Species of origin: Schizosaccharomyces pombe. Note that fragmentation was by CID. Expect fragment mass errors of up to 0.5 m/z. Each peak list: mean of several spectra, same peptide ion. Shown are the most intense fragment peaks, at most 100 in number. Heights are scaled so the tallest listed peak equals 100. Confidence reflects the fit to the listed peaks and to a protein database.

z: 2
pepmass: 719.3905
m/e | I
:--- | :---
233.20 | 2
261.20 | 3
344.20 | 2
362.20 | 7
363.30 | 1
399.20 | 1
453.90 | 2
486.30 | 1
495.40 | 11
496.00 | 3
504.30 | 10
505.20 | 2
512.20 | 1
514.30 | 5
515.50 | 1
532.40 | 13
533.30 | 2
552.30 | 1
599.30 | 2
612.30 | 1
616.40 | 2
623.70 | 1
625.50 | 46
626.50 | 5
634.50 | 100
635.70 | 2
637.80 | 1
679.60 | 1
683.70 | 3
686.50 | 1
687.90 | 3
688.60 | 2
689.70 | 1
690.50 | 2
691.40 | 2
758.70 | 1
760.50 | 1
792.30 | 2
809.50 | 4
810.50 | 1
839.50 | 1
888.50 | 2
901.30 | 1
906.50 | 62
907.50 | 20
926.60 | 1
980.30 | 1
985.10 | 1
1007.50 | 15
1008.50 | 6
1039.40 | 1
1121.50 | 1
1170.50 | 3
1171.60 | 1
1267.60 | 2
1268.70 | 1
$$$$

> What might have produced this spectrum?
GLPYTPPLSLHDK
Certainty: 99%
Alternative assignments: none close

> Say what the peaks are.
599.30  y5
809.50  y7
906.50  y8
1007.50  y9
1170.50  y10
1267.60  y11
634.50  y11^2
532.40  b5
625.50  y11-H2O^2
514.30  b5-H2O
495.40  y9-H2O^2 or y4-NH3
504.30  a5 or y9^2
533.30  b5 M+1
810.50  y7 M+1
907.50  y8 M+1
1008.50  y9 M+1
1171.60  y10 M+1
1268.70  y11 M+1

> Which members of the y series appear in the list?
y5, y7, y8, y9, y10 and y11.